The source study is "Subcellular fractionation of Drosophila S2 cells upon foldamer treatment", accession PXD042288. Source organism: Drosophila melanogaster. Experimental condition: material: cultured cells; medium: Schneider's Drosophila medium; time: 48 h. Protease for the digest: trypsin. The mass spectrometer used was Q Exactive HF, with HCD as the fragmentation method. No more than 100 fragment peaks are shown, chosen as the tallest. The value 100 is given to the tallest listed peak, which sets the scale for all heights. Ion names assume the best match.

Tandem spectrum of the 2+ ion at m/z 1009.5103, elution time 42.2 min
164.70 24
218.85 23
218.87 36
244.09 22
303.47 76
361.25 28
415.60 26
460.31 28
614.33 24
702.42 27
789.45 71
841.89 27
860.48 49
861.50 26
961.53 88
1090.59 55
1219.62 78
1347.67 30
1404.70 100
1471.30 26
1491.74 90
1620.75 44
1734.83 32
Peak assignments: y3 +LTK (361.25), y4 +V (460.31), y7 +GGQ (702.42), y8 +S (789.45), y9 +A (860.48), y10 +T (961.53), y11 +E (1090.59), y12 +E (1219.62), y13 +Q (1347.67), y14 +G (1404.70), y15 +S (1491.74), y16 +E (1620.75), y17 +N (1734.83), int NE (244.09)
Peptide matches: {"GILNESGQEETASGGQVLTK": 0.99}
Chemical formula: C83H140N24O34 | Monoisotopic mass: 2016.9964 Da | Precursor mass error: +4.8 ppm | Share of listed intensity explained: 72% | Bonds covered: 13 of 19 | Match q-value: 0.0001 | From protein: LP10161p (Dmel\CG17068, Q9VR80) | Protein positions: 205-224 | Species: Drosophila melanogaster